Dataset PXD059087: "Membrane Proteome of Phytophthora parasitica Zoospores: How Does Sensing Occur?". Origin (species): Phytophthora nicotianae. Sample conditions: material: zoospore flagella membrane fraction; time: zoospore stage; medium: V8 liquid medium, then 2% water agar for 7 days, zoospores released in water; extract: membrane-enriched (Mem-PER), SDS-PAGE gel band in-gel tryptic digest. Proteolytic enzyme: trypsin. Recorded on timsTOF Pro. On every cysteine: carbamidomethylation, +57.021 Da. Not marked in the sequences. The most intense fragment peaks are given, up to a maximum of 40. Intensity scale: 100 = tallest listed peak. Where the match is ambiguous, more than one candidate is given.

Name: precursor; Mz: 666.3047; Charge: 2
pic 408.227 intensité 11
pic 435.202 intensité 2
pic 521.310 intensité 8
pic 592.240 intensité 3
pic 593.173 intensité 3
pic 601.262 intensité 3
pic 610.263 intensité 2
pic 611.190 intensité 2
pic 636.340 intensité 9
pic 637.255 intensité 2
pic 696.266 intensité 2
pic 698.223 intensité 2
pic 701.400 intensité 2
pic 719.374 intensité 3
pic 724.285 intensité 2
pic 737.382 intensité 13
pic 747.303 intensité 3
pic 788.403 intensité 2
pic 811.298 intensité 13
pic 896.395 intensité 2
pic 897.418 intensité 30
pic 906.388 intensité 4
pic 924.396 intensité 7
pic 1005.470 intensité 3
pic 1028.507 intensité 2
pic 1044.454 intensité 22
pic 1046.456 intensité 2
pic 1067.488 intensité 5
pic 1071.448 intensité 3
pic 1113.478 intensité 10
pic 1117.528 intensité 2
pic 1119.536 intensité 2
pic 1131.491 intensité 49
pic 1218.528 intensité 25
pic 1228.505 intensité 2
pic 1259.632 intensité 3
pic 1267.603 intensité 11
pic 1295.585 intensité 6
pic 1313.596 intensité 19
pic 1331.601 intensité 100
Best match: LSSM(+15.99)CTDIFNK
Confidence in the match: 99%
Other candidates: none
Modified residues: oxidation on M4
Precursor mass error: +3.8 ppm
Explained intensity: 79%
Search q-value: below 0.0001
Assigned peaks:
  1331.601 prec
  1131.491 y9
  897.418 y7
  1218.528 y10
  1044.454 y8
  737.382 y6
  811.298 b7
  408.227 y3
  1113.478 y9-18
  636.340 y5
  521.310 y4
  924.396 b8
  1067.488 y9-64
  747.303 b7-64
  1071.448 b9
  719.374 y6-18
  696.266 b6
  896.395 a8